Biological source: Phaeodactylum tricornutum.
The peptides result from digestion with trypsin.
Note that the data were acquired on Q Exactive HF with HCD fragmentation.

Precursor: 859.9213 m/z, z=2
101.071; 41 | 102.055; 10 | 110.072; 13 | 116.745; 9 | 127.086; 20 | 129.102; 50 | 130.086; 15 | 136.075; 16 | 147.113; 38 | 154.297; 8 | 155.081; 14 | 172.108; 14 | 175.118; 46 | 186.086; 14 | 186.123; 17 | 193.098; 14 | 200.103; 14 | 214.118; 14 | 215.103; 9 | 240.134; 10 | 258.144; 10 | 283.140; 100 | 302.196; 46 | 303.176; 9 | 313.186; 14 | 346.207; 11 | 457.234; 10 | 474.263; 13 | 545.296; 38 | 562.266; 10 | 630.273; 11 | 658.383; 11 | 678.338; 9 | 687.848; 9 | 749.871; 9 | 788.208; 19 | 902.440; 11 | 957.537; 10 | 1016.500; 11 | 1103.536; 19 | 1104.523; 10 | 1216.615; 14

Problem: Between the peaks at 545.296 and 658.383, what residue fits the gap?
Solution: Delta = 113.087; match: leucine or isoleucine (L/I) (residue mass 113.084).

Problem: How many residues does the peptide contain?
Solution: 16 residues.

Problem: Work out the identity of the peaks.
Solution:
| m/z | ion |
|---|---|
| 147.113 | y1+ +K |
| 346.207 | y3+ +AQ |
| 474.263 | y4+ +Q |
| 545.296 | y5+ +A |
| 658.383 | y6+ +L |
| 902.440 | y8+ +DE |
| 1016.500 | y9+ +N |
| 1103.536 | y10+ +S |
| 1216.615 | y11+ +L |
| 749.871 | y14++ +PGQ |
| 129.102 | y1-H2O+ |
| 130.086 | y1-NH3+ |
| 258.144 | y2-NH3+ |
| 457.234 | y4-NH3+ |
| 193.098 | a2+ |
| 283.140 | int. PGQ |
| 313.186 | int. LAQ |
| 101.071 | immonium Q |
| 102.055 | immonium E |
| 136.075 | immonium Y |

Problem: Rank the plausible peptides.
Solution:
1) GYPGQLSNDELAQAQK	near certain

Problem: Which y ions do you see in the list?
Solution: y1, y3, y4, y5, y6, y8, y9, y10, y11 and y14.

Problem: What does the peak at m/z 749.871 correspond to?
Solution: At m/z 749.871 the ion is y14++, which denotes the last 14 residues (PGQLSNDELAQAQK), charge 2+.

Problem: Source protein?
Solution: CRAL-TRIO domain-containing protein (PHATRDRAFT_46157, B7G089), residues 160 to 175.

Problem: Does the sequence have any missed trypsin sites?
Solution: None were missed.